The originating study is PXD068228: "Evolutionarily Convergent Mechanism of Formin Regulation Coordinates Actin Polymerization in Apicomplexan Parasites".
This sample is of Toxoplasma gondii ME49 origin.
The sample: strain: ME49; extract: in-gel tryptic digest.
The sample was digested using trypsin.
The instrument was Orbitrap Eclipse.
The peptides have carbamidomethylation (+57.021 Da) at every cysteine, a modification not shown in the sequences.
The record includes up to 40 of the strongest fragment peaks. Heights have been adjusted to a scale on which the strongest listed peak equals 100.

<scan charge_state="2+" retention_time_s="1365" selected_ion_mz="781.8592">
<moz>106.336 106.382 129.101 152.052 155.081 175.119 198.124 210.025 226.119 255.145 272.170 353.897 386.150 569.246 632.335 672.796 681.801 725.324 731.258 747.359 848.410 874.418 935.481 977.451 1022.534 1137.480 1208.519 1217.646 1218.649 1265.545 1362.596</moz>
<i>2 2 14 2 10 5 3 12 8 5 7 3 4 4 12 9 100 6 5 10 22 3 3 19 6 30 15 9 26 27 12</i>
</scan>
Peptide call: LSPGACETDSTTAPR
Conf.: 99%
Also possible: n/a
Error: -0.2 ppm; Residues the ladder does not order: S10-A13
Peak labels: y1 = 175.119, y2 = 272.170, y6 = 632.335, y7 = 747.359, y8 = 848.410, y9 = 977.451, y10 = 1137.480, y10 2+ = 569.246, y11 = 1208.519, y12 = 1265.545, y13 = 1362.596, y13 2+ = 681.801, y14 2+ = 725.324, y2-NH3 = 255.145, y13-H2O 2+ = 672.796, int(PG) = 155.081, int(PGA) = 226.119, int(PGAC) = 386.150